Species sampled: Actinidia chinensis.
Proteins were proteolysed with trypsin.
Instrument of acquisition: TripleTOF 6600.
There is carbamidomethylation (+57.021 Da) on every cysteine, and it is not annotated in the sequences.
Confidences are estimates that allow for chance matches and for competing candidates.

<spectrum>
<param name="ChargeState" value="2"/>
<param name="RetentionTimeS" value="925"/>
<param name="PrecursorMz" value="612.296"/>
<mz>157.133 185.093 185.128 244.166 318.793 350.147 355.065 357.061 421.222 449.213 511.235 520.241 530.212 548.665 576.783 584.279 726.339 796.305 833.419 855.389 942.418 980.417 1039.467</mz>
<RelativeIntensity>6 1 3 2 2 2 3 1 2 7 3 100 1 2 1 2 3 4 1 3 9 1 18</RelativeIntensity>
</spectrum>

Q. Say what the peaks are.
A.
mz,ion
244.17,y2
726.34,y6
855.39,y7
942.42,y8
1039.47,y9
520.24,y9^2+
576.78,y10^2+
185.13,b2
980.42,b9
511.24,y9-H2O^2+
157.13,a2
185.09,PS internal
530.21,PSETD internal

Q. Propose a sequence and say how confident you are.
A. ALPSETDEHPK, probability 99%

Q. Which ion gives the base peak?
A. Peak m/z 520.241 -> y9^2+: the last 9 residues (PSETDEHPK), charge 2+.

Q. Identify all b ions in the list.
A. b2 and b9.